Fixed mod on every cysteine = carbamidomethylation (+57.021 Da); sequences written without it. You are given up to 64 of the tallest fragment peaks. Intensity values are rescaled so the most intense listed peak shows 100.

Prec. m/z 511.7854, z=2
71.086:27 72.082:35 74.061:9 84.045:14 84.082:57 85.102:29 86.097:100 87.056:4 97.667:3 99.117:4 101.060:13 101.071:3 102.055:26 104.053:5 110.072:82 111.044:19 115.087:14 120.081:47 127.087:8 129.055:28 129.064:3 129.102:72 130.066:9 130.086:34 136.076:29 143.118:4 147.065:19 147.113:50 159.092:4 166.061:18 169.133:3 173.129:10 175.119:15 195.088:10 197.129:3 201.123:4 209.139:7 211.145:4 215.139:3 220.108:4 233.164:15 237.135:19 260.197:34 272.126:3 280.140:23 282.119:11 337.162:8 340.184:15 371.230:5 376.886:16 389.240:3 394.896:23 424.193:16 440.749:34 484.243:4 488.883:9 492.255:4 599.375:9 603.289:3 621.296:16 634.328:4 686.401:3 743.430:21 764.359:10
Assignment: [Carbamyl]-VHGSPLELK
Chance of being right: 99%
Calculated mass: 1021.5556 Da; From protein: LIM and calponin homology domains-containing protein 1 (LIMCH1, Q9UPQ0); Protein positions: 598-606; Organism: Homo sapiens; Order not fixed by the main ion series: P5-L6
Labelled peaks:
71.086 27 ?
72.082 35 Imm-V
74.061 9 ?
84.045 14 Imm-E-H2O
84.082 57 Imm-K-NH3
85.102 29 ?
86.097 100 Imm-L/I
87.056 4 ?
97.667 3 ?
99.117 4 ?
101.060 13 ?
101.071 3 ?
102.055 26 Imm-E
104.053 5 ?
110.072 82 Imm-H
111.044 19 ?
115.087 14 a1
120.081 47 ?
127.087 8 ?
129.055 28 ?
129.064 3 ?
129.102 72 y1-H2O
130.066 9 ?
130.086 34 y1-NH3
136.076 29 ?
143.118 4 ?
147.065 19 ?
147.113 50 y1
159.092 4 ?
166.061 18 ?
169.133 3 ?
173.129 10 ?
175.119 15 ?
195.088 10 int(HG)
197.129 3 ?
201.123 4 ?
209.139 7 ?
211.145 4 int(PL)
215.139 3 ?
220.108 4 ?
233.164 15 ?
237.135 19 ?
260.197 34 y2
272.126 3 ?
280.140 23 b2
282.119 11 int(HGS)
337.162 8 b3
340.184 15 int(PLE)
371.230 5 y3-H2O
376.886 16 ?
389.240 3 y3
394.896 23 ?
424.193 16 b4
440.749 34 y8++
484.243 4 ?
488.883 9 ?
492.255 4 ?
599.375 9 y5
603.289 3 ?
621.296 16 ?
634.328 4 b6
686.401 3 y6
743.430 21 y7
764.359 10 ?

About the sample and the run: Sample origin: Homo sapiens. Experimental condition: material: lung tissue; clinical group: adjacent non-tumor lung; method: label-free LC-MS/MS, Q Exactive, basic reversed-phase fractionation; fraction: bRPLC fraction 11. Digestion was done with trypsin. Fragmented by HCD.